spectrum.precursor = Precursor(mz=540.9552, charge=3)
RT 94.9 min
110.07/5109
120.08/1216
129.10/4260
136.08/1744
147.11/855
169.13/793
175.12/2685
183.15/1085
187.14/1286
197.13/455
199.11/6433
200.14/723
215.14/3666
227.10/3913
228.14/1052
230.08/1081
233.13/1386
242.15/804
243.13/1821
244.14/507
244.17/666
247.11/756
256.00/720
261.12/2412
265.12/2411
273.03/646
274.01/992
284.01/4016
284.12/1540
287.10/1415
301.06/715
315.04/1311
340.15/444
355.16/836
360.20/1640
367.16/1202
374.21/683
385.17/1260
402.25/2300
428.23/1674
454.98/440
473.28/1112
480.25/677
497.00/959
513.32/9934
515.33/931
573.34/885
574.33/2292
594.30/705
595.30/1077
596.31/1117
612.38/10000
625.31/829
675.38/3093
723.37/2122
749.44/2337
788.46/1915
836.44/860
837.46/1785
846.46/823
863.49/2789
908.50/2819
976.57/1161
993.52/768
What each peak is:
* 612.38 = y6
* 199.11 = a2
* 110.07 = imm H
* 227.10 = b2
* 863.49 = y8
* 175.12 = y1
* 749.44 = y7
* 402.25 = y4
* 136.08 = imm Y
* 284.12 = b3
* 385.17 = b4
* 367.16 = b4-18
* 976.57 = y9
* 228.14 = int GVA
* 515.33 = y5
* 625.31 = int PYINH
* 846.46 = y8-17
* 374.21 = int PYI
Hits: {"PEGTPYINHPIGVAR": "99%"}
Modifications: none; Elemental formula: C73H113N21O21; Precursor error: +1.1 ppm; Species: Homo sapiens; Observed mass: 1619.844 Da; Residues the ladder does not order: P1-E2, P5-Y6, G12-A14

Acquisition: The sample is from Homo sapiens. Conditions of this sample: strain: HEK293T; material: cells; method: Q Exactive, data-dependent MS/MS. Fragmentation type: HCD.